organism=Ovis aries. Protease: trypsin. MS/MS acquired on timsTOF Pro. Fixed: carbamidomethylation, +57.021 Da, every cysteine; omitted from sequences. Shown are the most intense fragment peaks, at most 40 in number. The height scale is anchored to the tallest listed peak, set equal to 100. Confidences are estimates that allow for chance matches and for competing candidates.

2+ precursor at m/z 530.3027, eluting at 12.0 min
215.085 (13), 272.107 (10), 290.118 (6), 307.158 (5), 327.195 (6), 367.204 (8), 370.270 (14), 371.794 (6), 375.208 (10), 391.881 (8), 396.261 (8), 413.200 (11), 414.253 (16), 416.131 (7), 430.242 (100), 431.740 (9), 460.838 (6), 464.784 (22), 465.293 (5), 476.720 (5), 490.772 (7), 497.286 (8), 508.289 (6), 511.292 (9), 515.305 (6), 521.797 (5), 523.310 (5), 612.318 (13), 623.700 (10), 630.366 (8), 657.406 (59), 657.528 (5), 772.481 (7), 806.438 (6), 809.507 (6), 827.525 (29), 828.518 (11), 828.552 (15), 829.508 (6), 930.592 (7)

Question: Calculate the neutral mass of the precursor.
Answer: Evaluating 2 × (m/z − 1.00728) gives 1058.591 Da.

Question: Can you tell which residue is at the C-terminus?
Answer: Arginine (R).

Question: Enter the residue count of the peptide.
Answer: 10 residues in total.

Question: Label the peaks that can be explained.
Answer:
y(4) 430.242
y(6) +KV 657.406
y(9)^2 +TGL 464.784
b(3) +MTG 290.118
b(6) +LKV 630.366
y(8)-18 809.507
b(2)-18 215.085
b(3)-18 272.107
internal KVPA 396.261

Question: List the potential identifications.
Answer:
1. MTGLKVPASR (99%)

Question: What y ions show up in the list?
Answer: y4, y6 and y9.

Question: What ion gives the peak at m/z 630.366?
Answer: Peak m/z 630.366 -> b(6): the first 6 residues (MTGLKV), charge 1+.

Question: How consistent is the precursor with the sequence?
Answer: The m/z calculates to 530.3026, so the error is +0.2 ppm.

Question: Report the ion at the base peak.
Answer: m/z: 430.242 | Ion: y(4) | Description: the last 4 residues (PASR), charge 1+